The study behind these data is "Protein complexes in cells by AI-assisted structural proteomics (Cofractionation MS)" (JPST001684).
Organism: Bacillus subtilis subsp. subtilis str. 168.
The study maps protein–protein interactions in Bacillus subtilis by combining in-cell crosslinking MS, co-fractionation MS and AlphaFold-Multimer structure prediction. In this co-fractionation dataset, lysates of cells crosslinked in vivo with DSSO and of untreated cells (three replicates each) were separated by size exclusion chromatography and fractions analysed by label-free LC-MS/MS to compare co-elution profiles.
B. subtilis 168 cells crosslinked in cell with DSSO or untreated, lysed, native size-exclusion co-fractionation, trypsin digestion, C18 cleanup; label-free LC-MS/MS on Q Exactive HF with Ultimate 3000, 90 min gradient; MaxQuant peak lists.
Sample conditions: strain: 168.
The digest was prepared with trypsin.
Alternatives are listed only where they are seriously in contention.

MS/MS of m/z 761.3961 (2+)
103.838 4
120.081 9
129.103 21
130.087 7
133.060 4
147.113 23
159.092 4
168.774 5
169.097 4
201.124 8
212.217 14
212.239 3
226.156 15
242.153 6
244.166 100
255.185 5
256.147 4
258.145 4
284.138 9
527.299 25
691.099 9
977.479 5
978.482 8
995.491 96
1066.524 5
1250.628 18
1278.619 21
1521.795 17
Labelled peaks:
m/z 120.081: imm. F
m/z 129.103: y1-H2O
m/z 130.087: y1-NH3
m/z 147.113: y1
m/z 159.092: imm. W
m/z 226.156: y2-H2O
m/z 244.166: y2
m/z 256.147: PW-CO internal
m/z 284.138: PW internal
m/z 527.299: y4
m/z 977.479: b8-H2O
m/z 995.491: b8
m/z 1250.628: a10
m/z 1278.619: b10
m/z 1521.795: p
Putative peptide: RVYLNFSDPWPK (high, 90%)
Formula: C73H104N18O18 | Calculated monoisotopic mass: 1520.7776 Da | Explained intensity: 83% | Cleavages seen: 3 of 11 | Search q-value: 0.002 | Source protein: tRNA (guanine-N(7)-)-methyltransferase (trmB, O34522) | Protein positions: 111-122 | Taxon: Bacillus subtilis | Precursor neutral mass: 1520.778 Da